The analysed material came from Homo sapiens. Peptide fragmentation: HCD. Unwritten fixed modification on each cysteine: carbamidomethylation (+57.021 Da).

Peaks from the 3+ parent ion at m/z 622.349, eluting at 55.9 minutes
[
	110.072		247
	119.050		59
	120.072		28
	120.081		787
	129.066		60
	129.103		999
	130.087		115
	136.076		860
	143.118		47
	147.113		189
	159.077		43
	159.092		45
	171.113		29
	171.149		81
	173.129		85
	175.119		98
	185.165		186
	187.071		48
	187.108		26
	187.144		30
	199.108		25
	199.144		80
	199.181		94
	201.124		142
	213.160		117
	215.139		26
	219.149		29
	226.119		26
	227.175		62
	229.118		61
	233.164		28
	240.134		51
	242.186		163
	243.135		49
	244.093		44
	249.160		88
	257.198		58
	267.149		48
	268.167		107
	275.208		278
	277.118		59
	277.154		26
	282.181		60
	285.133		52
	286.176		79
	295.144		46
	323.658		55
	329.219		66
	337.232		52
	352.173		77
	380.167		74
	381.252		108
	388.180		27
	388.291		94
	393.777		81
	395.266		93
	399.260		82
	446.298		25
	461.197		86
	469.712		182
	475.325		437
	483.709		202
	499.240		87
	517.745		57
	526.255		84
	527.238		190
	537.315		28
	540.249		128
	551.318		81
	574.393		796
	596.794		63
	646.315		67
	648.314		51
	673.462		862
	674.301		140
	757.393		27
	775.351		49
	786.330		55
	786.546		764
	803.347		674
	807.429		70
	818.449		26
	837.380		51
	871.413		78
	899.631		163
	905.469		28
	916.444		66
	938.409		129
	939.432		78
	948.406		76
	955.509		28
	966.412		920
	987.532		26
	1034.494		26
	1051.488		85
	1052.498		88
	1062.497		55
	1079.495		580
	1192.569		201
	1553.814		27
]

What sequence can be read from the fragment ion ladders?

Taking the precursor at m/z 622.349 with its charge of 3+, we get a neutral mass of 1864.025 Da.

y series (read from the C-terminus; start 19.018, water plus a proton):
y1 147.113: +128.095 = K
y2 275.208: +128.095 = K
y3 388.291: +113.083 = L/I
y4 475.325: +87.034 = S
y5 574.393: +99.068 = V
y6 673.462: +99.069 = V
y7 786.546: +113.084 = L/I
y8 899.631: +113.085 = L/I
Last y ion to MH+: 965.40 = a gap that this step does not resolve

b series, read from the N-terminus, starting from a proton (1.007):
b(n) 380.167: +379.160 = a gap that this step does not resolve
b(n) 527.238: +147.071 = F
b(n) 674.301: +147.063 = F
b(n) 803.347: +129.046 = E
b(n) 966.412: +163.065 = Y
b(n) 1079.495: +113.083 = L/I
b(n) 1192.569: +113.074 = L/I

Partial sequence: [379.160 Da]FFEYLLVVSLKK. Each L may be isoleucine.

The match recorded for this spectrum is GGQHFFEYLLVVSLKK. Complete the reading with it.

379.160: GGQH, 379.160 by calculation
Total: 1864.025 Da calculated, 1864.025 Da from the precursor.

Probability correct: 0.99
Labelled peaks: 110.07 is imm H, 120.08 is imm F, 129.10 is y1-H2O, 130.09 is y1-NH3, 136.08 is imm Y, 147.11 is y1, 171.15 is int. VV-CO, 173.13 is int. SL-CO, 185.17 is int. LV-CO, 187.11 is int. VS, 199.14 is int. VV, 199.18 is int. LL-CO, 201.12 is int. SL, 213.16 is int. LV, 227.18 is int. LL, 242.19 is int. LK, 249.16 is int. YL-CO, 257.20 is y2-H2O, 267.15 is int. FF-CO, 268.17 is int. VVS-H2O, 275.21 is y2, 277.12 is int. FE, 277.15 is int. YL, 285.13 is int. HF, 286.18 is int. VVS, 295.14 is int. FF, 329.22 is int. SLK, 337.23 is y6²⁺, 352.17 is a4, 380.17 is b4, 388.29 is y3, 393.78 is y7²⁺, 399.26 is int. LVVS, 475.33 is y4, 483.71 is b8²⁺, 499.24 is a5, 527.24 is b5, 540.25 is b9²⁺, 574.39 is y5, 596.79 is b10²⁺, 646.32 is a6, 673.46 is y6, 674.30 is b6, 775.35 is a7, 786.33 is b7-NH3, 786.55 is y7, 803.35 is b7, 899.63 is y8, 948.41 is b8-H2O, 966.41 is b8, 1079.50 is b9, 1192.57 is b10